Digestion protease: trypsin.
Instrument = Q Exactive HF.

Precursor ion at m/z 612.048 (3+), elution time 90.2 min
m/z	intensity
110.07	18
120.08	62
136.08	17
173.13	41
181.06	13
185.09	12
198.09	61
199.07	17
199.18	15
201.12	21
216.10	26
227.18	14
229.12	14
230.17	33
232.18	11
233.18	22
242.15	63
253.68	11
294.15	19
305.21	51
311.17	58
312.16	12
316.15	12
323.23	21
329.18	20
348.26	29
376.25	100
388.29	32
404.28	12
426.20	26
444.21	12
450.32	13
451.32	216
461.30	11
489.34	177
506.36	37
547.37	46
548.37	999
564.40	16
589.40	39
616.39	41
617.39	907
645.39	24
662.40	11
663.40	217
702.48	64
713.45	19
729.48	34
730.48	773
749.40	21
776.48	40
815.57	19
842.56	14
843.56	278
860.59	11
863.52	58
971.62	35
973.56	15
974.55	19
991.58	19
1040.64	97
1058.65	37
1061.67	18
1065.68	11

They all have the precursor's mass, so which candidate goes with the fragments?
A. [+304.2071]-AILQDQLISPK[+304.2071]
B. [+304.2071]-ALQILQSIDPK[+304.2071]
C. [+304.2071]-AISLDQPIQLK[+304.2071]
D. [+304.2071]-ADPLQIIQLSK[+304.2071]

[+304.2071]-ALQILQSIDPK[+304.2071] (B). Matched b and y ions per candidate: 6 for A, 13 for B, 4 for C and 2 for D.

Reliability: confident
Peak annotations: y1 +K[+304.2071] at 451.32, y2 +P at 548.37, y3 +D at 663.40, y4 +I at 776.48, y5 +S at 863.52, y6 +Q at 991.58, b1 +[+304.2071]-A at 376.25, b2 +L at 489.34, b3 +Q at 617.39, b4 +I at 730.48, b5 +L at 843.56, b6 +Q at 971.62, b7 +S at 1058.65, y3-H2O at 645.39, y6-H2O at 973.56, y6-NH3 at 974.55, b4-NH3 at 713.45, b7-H2O at 1040.64, a1 at 348.26, a3 at 589.40, a4 at 702.48, a5 at 815.57, int. SI-CO at 173.13, int. QS-H2O at 198.09, int. IL-CO at 199.18, int. SI at 201.12, int. QS at 216.10, int. IL at 227.18, int. ID at 229.12, int. LQ at 242.15, int. LQS-H2O at 311.17, int. SID at 316.15, int. LQS at 329.18, int. QSID at 444.21, whole tag at 305.21